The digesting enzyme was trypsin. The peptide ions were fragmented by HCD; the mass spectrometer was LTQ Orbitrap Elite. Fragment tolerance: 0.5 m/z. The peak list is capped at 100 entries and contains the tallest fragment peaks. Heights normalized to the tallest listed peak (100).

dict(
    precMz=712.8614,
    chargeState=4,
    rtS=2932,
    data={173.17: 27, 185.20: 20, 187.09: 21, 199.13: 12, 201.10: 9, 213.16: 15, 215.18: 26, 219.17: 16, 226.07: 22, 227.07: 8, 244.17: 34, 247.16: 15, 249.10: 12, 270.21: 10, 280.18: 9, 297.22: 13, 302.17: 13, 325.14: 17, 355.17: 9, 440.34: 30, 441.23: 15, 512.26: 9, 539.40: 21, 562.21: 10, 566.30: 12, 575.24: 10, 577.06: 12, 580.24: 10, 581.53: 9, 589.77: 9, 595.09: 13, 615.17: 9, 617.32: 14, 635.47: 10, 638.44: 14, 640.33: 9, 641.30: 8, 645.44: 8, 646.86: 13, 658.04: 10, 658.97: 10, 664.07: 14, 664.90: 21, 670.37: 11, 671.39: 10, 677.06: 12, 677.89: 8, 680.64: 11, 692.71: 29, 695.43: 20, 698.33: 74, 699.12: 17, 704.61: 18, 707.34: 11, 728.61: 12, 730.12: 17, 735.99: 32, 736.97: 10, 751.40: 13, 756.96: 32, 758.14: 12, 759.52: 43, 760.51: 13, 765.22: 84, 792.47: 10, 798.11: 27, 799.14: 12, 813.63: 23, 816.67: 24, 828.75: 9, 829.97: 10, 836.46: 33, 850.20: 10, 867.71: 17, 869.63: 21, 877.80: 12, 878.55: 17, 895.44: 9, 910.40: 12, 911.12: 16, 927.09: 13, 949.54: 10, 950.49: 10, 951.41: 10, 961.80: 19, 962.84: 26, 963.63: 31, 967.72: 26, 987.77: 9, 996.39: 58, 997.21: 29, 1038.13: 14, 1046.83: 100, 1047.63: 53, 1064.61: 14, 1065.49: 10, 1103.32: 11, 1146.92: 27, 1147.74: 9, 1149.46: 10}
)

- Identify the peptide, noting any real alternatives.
  ENVDVSITGNSTNPTRFQHLVAGTYK
P(correct): 99%

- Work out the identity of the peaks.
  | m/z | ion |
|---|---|
| 244.17 | b2 |
| 325.14 | b3-H2O |
| 638.44 | y6 |
| 698.33 | y19³⁺ |
| 735.99 | y20³⁺ |
| 751.40 | y7 |
| 759.52 | y13²⁺ |
| 765.22 | b15²⁺ or y21³⁺ |
| 816.67 | y14²⁺ |
| 836.46 | y23³⁺ |
| 910.40 | y16²⁺ |
| 967.72 | y17²⁺ |
| 996.39 | y18²⁺ |
| 1046.83 | y19²⁺ |
| 1103.32 | y20²⁺ |

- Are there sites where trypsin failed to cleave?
  No cut occurred after R16, so the count is 1.